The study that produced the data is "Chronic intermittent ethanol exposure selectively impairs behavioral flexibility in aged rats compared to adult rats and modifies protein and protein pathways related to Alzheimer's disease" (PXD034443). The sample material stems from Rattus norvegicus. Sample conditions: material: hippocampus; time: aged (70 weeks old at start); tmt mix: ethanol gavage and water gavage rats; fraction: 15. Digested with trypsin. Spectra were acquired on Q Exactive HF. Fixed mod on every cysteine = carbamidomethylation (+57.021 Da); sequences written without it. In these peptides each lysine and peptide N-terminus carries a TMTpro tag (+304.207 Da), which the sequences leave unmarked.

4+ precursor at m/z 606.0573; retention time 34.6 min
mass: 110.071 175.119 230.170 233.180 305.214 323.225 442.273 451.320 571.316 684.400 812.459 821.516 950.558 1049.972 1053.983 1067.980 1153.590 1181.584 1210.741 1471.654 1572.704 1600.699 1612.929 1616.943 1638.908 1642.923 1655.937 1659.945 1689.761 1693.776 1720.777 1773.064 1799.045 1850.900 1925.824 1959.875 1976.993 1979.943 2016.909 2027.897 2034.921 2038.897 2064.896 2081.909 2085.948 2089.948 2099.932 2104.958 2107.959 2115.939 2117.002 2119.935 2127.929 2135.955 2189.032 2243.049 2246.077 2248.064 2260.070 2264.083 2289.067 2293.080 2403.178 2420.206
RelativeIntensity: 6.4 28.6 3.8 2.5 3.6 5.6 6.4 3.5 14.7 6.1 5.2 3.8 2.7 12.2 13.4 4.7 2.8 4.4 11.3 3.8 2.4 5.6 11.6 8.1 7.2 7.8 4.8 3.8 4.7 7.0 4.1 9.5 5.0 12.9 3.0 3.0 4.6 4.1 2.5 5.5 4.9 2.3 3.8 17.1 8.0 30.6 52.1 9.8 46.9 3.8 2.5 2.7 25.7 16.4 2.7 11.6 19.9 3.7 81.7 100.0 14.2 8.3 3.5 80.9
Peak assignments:
m/z 175.119: y1+ +R
m/z 821.516: y4+ +VKD
m/z 950.558: y5+ +E
m/z 1850.900: y12+
m/z 1979.943: y13+ +E
m/z 442.273: b1+ +H
m/z 571.316: b2+ +E
m/z 684.400: b3+ +L
m/z 812.459: b4+ +Q
m/z 1471.654: b9+
m/z 1600.699: b10+ +E
m/z 1720.777: y11-NH3+
m/z 1572.704: a10+
m/z 110.071: H immonium
m/z 305.214: cleaved tag
Match: HELQANCYEEVKDR, carrying a sodium ion in place of a proton (+21.982 Da) at an undetermined site - 0.40; else other - 0.60